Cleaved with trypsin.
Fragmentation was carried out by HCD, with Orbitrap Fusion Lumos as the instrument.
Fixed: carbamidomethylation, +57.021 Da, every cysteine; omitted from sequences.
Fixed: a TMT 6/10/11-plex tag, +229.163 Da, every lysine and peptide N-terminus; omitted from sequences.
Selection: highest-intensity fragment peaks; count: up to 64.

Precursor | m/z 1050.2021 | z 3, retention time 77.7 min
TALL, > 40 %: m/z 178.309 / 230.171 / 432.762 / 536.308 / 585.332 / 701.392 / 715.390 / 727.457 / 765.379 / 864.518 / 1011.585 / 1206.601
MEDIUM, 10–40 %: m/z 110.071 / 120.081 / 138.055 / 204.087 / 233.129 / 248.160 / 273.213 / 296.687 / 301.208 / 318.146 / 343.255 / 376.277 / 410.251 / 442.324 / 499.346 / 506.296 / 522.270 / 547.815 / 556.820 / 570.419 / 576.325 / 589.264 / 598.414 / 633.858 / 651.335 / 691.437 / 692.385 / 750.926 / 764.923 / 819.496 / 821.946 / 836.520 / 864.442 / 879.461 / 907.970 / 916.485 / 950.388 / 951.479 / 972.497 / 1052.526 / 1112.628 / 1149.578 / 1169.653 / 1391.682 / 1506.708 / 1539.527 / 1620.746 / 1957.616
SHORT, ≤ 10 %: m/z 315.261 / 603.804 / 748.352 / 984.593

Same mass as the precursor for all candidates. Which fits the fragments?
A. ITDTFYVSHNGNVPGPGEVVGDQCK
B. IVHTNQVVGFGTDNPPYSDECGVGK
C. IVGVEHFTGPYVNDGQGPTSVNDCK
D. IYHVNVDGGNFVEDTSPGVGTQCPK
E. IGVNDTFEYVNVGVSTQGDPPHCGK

C, which is IVGVEHFTGPYVNDGQGPTSVNDCK.

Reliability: almost certain
Ions assigned: b5 = 727.46 | y9 = 1206.60 | y2 = 536.31 | b6^2 = 432.76 | y4 = 765.38 | b6 = 864.52 | cleaved tag = 230.17 | b9^2 = 585.33 | b11^2 = 715.39 | b7 = 1011.59 | y8 = 1149.58 | y3 = 651.34 | y6 = 951.48 | y11 = 1391.68 | b4 = 598.41 | imm. H = 110.07 | y1 = 376.28 | b1 = 343.26 | b7^2 = 506.30 | b8 = 1112.63 | b8^2 = 556.82 | b10^2 = 633.86 | b9 = 1169.65 | a6 = 836.52 | b8-H2O^2 = 547.82 | b2 = 442.32 | b12^2 = 764.92 | y5 = 864.44 | b14^2 = 879.46 | y13 = 1620.75 | b9-H2O^2 = 576.33 | b13^2 = 821.95 | b3 = 499.35 | b15^2 = 907.97 | y7 = 1052.53 | a4 = 570.42 | y12 = 1506.71 | int. GPY = 318.15 | imm. F = 120.08 | int. PYVND = 589.26 | a1 = 315.26 | y4-NH3 = 748.35 | y9^2 = 603.80